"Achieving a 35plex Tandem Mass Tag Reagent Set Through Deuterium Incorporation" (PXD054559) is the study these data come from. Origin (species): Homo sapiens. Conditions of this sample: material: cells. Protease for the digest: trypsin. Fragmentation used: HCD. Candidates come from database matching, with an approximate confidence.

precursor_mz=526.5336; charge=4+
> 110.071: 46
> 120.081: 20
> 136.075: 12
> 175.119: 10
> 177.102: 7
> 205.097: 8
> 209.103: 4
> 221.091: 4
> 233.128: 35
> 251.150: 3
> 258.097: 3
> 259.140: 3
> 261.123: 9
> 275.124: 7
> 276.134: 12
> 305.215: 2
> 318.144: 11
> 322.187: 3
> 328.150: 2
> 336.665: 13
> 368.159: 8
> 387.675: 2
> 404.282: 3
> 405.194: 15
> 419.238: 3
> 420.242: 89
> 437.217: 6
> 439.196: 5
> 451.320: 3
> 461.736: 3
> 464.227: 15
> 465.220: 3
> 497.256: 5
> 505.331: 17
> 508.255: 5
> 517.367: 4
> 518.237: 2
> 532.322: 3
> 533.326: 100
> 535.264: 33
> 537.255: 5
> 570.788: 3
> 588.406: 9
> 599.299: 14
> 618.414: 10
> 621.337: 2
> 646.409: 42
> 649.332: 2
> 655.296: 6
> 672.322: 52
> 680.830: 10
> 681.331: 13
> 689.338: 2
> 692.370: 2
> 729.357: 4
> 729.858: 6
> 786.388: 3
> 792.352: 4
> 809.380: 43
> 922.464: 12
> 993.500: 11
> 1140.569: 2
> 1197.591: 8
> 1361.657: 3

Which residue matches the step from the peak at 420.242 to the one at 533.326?
Measured gap 113.084 versus residue mass 113.084: a match to leucine or isoleucine (L/I).

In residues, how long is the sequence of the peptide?
16 amino acid residues.

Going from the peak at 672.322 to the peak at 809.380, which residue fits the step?
Observed 137.058, residue mass 137.059, matched to histidine (H).

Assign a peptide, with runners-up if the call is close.
#1 (+304.21)-DLLPYGFAIHHAGMTR (99%)

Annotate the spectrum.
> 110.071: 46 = imm. H
> 120.081: 20 = imm. F
> 136.075: 12 = imm. Y
> 175.119: 10 = y1
> 177.102: 7 = int. GF-CO
> 205.097: 8 = int. GF
> 209.103: 4 = int. HA
> 221.091: 4 = int. YG
> 233.128: 35 = int. PY-CO
> 251.150: 3 = int. IH
> 258.097: 3 = unknown
> 259.140: 3 = y2-NH3
> 261.123: 9 = int. PY
> 275.124: 7 = int. HH
> 276.134: 12 = int. GFA
> 305.215: 2 = cleaved tag
> 318.144: 11 = int. PYG
> 322.187: 3 = int. AIH
> 328.150: 2 = y6-NH3^2+
> 336.665: 13 = y6^2+
> 368.159: 8 = int. YGF
> 387.675: 2 = unknown
> 404.282: 3 = unknown
> 405.194: 15 = y7^2+
> 419.238: 3 = unknown
> 420.242: 89 = b1
> 437.217: 6 = unknown
> 439.196: 5 = int. YGFA
> 451.320: 3 = unknown
> 461.736: 3 = y8^2+
> 464.227: 15 = y4
> 465.220: 3 = unknown
> 497.256: 5 = y9^2+
> 505.331: 17 = a2
> 508.255: 5 = unknown
> 517.367: 4 = unknown
> 518.237: 2 = y5-NH3
> 532.322: 3 = unknown
> 533.326: 100 = b2
> 535.264: 33 = y5
> 537.255: 5 = unknown
> 570.788: 3 = y10^2+
> 588.406: 9 = unknown
> 599.299: 14 = y11^2+
> 618.414: 10 = a3
> 621.337: 2 = unknown
> 646.409: 42 = b3
> 649.332: 2 = int. PYGFAI
> 655.296: 6 = y6-NH3
> 672.322: 52 = y6
> 680.830: 10 = y12^2+
> 681.331: 13 = y12^2+ 13C
> 689.338: 2 = unknown
> 692.370: 2 = unknown
> 729.357: 4 = y13^2+
> 729.858: 6 = y13^2+ 13C
> 786.388: 3 = unknown
> 792.352: 4 = y7-NH3
> 809.380: 43 = y7
> 922.464: 12 = y8
> 993.500: 11 = y9
> 1140.569: 2 = y10
> 1197.591: 8 = y11
> 1361.657: 3 = unknown

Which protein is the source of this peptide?
U5 small nuclear ribonucleoprotein 200 kDa helicase (SNRNP200, O75643), residues 776 to 791.

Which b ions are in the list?
b1, b2 and b3.

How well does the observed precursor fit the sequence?
The theoretical value, m/z 526.5337, yields a relative error of -0.1 ppm.